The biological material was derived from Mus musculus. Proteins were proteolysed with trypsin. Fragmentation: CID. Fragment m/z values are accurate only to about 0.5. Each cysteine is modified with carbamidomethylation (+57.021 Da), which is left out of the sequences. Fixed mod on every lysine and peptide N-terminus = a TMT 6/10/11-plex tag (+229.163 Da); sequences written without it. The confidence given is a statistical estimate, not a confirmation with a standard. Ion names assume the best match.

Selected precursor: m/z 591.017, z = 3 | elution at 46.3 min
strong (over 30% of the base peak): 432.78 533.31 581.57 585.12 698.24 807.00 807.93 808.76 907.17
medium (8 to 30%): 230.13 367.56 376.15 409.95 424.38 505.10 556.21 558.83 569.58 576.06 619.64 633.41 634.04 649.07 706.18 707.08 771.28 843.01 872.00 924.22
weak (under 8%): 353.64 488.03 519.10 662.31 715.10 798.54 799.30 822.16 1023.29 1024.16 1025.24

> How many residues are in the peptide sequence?
Its length is 8 residues.

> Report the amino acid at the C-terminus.
Lysine, written K.

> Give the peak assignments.
- y1, 376.15
- y2, 505.10
- y4, 706.18
- y4^2, 353.64
- y5, 924.22
- y6^2, 519.10
- b2^2, 367.56
- b3^2, 424.38
- b4^2, 533.31
- b6^2, 634.04
- b7^2, 698.24
- y2-17, 488.03
- precursor-18^3, 585.12

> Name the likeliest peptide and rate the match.
KFIW[+31.9898]NSEK
Estimated probability: 90%

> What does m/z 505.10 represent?
The peak at m/z 505.10 is y2: the last 2 residues (EK), charge 1+.

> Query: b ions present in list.
b2, b3, b4, b6 and b7.